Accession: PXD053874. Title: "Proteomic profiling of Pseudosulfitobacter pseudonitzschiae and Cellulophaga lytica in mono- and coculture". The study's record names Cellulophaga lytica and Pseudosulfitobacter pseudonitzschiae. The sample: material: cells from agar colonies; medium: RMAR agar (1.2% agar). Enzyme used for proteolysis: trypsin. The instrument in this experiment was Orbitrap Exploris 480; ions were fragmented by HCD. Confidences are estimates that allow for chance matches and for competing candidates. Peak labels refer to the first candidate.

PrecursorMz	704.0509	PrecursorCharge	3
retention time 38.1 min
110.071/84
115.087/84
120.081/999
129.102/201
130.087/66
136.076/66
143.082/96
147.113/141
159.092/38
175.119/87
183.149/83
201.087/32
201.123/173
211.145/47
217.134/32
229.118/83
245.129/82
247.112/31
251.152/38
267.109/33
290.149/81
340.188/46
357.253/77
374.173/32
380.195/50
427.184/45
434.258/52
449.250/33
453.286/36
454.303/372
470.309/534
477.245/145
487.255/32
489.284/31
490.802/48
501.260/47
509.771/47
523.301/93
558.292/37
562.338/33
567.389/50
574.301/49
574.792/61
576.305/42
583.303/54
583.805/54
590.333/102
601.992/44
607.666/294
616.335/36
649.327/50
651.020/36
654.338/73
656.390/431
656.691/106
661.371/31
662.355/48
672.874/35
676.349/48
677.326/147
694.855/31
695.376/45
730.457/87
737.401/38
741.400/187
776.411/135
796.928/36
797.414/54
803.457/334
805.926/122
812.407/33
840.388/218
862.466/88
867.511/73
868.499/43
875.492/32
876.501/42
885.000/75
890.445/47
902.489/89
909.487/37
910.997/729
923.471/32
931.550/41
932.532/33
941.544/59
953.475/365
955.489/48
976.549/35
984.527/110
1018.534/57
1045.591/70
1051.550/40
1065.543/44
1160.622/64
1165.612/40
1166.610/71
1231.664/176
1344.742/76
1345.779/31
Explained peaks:
175.119,y1
470.309,y4
656.390,y5
803.457,y6
931.550,y7
1045.591,y8
523.301,y8++
1160.622,y9
1231.664,y10
616.335,y10++
1344.742,y11
672.874,y11++
741.400,y12++
805.926,y13++
862.466,y14++
910.997,y15++
607.666,y15+++
984.527,y16++
656.691,y16+++
143.082,b2
290.149,b3
1065.543,b10
654.338,b12++
453.286,y4-NH3
796.928,y13-H2O++
797.414,y13-NH3++
902.489,y15-NH3++
812.407,b14-NH3++
115.087,a2
183.149,int(PL-CO)
211.145,int(PL)
217.134,int(FP-CO)
245.129,int(FP)
251.152,int(HI)
267.109,int(EH)
340.188,int(PLE)
380.195,int(LEH)
477.245,int(PLEH)
487.255,int(FPLE)
590.333,int(PLEHI)
661.371,int(PLEHIA)
110.071,H immonium
120.081,F immonium
159.092,W immonium
Peptide call: AAFPLEHIADNKFWPVVR [0.99]
Molecular formula: C101H148N26O24
Precursor mass error: +7.1 ppm
Backbone bonds with an ion: 14 of 17
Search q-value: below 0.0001
Organism: Cellulophaga lytica
Precursor neutral mass: 2109.131 Da
Order not shown by the fragments: P15-V17